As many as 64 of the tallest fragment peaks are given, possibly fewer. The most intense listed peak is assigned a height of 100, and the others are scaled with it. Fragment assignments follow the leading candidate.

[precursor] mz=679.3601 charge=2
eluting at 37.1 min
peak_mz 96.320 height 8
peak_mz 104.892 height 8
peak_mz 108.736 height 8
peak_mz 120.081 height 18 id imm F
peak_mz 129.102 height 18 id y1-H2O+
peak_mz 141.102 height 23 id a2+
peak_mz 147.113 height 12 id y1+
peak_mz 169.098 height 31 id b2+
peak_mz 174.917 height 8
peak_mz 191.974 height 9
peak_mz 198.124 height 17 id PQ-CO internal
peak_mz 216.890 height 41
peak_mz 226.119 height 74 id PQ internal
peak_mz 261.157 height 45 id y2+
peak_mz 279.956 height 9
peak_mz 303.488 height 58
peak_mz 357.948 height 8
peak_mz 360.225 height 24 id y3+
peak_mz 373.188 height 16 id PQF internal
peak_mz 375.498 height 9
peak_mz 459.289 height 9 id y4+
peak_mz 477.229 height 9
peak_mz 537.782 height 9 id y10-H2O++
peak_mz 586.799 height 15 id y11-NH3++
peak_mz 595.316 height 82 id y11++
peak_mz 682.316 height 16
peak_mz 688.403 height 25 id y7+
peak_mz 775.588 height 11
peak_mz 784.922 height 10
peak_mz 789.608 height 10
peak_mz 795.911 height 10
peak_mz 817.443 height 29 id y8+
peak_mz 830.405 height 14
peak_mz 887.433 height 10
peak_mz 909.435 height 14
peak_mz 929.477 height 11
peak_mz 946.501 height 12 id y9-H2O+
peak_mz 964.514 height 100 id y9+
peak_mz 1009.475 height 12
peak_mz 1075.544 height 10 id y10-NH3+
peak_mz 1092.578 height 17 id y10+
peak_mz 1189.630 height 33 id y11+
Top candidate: PAPQFEGTAVVNK
Conf.: very high
Modified residues: none; Chemical formula: C61H96N16O19; Calculated monoisotopic mass: 1356.7038 Da; Explained intensity: 68%; Bond coverage: 9 of 12; Protein: thioredoxin-dependent peroxiredoxin (Prx4, Q9V3Q4); Residues: 55-67; Measured neutral mass: 1356.706 Da; Order not shown by the fragments: P1-A2, G7-A9

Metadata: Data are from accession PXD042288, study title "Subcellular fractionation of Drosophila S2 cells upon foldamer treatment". Sample source (organism): Drosophila melanogaster. The study examines how synthetic foldamers that mimic double-stranded DNA affect the chromatin-bound proteome, with a focus on interference with the origin recognition complex. Drosophila cells were grown with 10 µM foldamer or without foldamer for 48 h, then separated into subcellular fractions for proteomic comparison. Sample conditions: material: cultured cells; medium: Schneider's Drosophila medium; time: 48 h. The enzyme used for digestion was trypsin. Tandem mass spectra were obtained on Q Exactive HF by means of HCD fragmentation.